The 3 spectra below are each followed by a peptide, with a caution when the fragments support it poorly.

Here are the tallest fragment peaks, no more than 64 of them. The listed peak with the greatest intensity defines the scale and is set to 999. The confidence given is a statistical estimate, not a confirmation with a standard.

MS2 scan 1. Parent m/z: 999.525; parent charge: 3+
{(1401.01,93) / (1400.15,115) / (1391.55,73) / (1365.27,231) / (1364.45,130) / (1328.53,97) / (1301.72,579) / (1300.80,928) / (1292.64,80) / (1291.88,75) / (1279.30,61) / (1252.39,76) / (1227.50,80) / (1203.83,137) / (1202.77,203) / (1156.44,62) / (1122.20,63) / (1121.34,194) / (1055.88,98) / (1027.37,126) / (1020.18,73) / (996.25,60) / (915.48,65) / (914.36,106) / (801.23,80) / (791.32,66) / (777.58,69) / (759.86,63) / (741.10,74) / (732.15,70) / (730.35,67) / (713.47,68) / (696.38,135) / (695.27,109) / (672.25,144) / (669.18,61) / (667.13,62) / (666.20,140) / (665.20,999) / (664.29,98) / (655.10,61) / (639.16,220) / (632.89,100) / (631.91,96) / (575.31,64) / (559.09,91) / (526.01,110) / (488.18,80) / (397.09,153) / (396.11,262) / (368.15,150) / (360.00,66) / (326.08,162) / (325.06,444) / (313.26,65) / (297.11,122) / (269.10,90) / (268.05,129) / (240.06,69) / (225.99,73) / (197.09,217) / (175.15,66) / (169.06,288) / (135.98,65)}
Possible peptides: not identified

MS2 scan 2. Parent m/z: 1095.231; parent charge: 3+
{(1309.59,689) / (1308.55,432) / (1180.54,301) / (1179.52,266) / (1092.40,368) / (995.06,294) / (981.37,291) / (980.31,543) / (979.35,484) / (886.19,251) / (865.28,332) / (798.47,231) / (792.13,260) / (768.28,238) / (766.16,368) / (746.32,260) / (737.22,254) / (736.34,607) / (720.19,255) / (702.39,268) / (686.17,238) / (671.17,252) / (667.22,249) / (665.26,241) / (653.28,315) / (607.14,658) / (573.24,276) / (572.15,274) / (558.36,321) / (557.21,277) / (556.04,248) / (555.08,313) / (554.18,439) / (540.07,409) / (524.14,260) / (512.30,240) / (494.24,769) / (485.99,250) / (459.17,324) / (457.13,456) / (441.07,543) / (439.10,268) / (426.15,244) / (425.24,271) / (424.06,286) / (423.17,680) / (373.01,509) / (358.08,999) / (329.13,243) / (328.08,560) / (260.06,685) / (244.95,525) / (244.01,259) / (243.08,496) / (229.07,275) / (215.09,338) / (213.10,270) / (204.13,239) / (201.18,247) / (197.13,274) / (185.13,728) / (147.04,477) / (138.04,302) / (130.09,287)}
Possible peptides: unidentified

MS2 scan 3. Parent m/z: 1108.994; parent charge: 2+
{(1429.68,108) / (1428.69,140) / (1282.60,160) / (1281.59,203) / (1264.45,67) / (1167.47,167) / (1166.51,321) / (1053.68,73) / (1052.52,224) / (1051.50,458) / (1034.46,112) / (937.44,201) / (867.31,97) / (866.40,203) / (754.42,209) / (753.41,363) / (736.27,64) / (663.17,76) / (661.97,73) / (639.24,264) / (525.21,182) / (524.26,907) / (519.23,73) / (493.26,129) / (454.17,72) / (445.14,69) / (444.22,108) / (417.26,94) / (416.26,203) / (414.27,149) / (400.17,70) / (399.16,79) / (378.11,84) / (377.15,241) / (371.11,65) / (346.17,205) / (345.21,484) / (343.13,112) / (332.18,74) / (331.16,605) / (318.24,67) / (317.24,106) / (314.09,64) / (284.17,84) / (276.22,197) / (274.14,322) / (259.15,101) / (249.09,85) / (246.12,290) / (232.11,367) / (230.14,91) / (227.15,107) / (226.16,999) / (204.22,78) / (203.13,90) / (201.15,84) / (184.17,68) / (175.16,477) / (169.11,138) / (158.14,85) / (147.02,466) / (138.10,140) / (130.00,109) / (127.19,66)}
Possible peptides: no peptide assigned

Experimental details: organism=Mus musculus. Instrument: Orbitrap Fusion Lumos. Low-resolution MS/MS; allow 0.5 m/z on fragment masses.